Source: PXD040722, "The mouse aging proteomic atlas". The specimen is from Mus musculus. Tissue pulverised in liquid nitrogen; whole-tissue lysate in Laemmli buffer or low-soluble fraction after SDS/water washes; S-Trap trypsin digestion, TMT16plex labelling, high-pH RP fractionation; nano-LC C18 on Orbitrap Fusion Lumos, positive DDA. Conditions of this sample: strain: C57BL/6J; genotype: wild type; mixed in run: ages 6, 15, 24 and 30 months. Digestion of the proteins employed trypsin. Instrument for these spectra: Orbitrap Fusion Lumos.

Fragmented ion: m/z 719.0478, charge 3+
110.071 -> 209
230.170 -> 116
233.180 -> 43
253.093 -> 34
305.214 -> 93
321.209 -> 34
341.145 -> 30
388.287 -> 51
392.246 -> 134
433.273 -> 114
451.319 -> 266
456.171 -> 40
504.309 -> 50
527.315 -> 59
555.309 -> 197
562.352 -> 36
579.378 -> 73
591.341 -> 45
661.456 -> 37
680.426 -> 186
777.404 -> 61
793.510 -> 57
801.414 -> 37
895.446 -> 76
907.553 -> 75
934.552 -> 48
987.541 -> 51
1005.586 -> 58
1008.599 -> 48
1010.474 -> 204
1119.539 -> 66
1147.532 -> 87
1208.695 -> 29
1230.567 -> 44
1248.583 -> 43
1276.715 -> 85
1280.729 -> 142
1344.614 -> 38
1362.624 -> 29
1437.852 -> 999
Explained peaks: H immonium at 110.071; DH internal at 253.093; cleaved tag at 305.214; PQD internal at 341.145; b1 at 392.246; y1 at 451.319; PQDD internal at 456.171; a2 at 527.315; b2 at 555.309; y2-NH3 at 562.352; y2 at 579.378; y3 at 680.426; y4 at 793.510; b5 at 895.446; y5 at 907.553; y6 at 1008.599; b6 at 1010.474; a7 at 1119.539; b7 at 1147.532; b8-H2O at 1230.567; b8 at 1248.583; b9-H2O at 1344.614; b9 at 1362.624
Proposed sequence: (+304.21)-SYPQDDHTNLTQK(+304.21), confident
Modified residues: a TMTpro tag on the N-terminus and a TMTpro tag on K13 | Elemental formula: C81[13C]14H149N21[15N]4O31 | Backbone bonds with an ion: 10 of 12 | Species: Mus musculus